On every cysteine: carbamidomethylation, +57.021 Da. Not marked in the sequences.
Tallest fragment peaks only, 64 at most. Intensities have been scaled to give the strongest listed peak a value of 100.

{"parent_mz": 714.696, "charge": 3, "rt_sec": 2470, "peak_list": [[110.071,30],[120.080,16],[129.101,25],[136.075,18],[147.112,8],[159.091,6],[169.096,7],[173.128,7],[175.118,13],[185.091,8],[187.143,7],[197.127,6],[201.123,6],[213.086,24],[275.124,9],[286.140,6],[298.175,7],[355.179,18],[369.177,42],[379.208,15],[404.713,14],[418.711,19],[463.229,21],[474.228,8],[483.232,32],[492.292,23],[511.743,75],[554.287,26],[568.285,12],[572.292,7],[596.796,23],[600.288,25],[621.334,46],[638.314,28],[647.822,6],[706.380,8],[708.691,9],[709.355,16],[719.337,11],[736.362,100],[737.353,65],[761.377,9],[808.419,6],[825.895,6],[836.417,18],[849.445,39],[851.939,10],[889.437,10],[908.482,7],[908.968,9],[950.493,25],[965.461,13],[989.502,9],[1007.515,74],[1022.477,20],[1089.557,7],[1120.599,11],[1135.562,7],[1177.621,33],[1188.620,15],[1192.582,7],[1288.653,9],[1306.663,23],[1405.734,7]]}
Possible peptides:
- [Delta:H(2)C(2)]-EGIHHHVEGLGTIDEIFGR (prob. 0.90)
Calculated monoisotopic mass: 2141.0654 Da; Explained intensity: 82%; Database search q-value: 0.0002; Protein: Adenylate kinase (adk, A0A0H5B5V6); Organism: Prevotella intermedia
Annotation:
- 736.362: y6
- 511.743: b9 2+
- 1007.515: y9
- 737.353: b6
- 621.334: y5
- 369.177: b6 2+
- 849.445: y7
- 1177.621: y11
- 483.232: b8 2+
- 110.071: imm(H)
- 638.314: b12-H2O 2+
- 600.288: b5
- 950.493: y8
- 213.086: b2
- 596.796: b11 2+
- 492.292: y4
- 1306.663: y12
- 463.229: b4
- 1022.477: b9
- 418.711: b7 2+
- 836.417: b7
- 709.355: a6
- 120.080: imm(F)
- 379.208: y3
- 175.118: y1
- 965.461: b8
- 568.285: b10 2+
- 719.337: b6-H2O
- 1120.599: y10
- 708.691: prec-H2O 3+
- 989.502: y9-H2O
- 1288.653: y12-H2O
- 275.124: int(HH)
- 761.377: b14 2+
- 474.228: b8-H2O 2+
- 185.091: a2
- 298.175: a3
- 1405.734: y13
- 572.292: a5
- 1192.582: b11
- 1135.562: b10
- 808.419: a7
- 286.140: int(VEG)
- 825.895: b15 2+

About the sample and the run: Organism(s): Prevotella intermedia ATCC 25611 = DSM 20706. Sample conditions: strain: ATCC 25611; medium: brain-heart infusion and tryptic soy broth with hemin, vitamin K and cysteine; time: 24 h growth. The protease here was trypsin. Spectrometer: Orbitrap Fusion Lumos.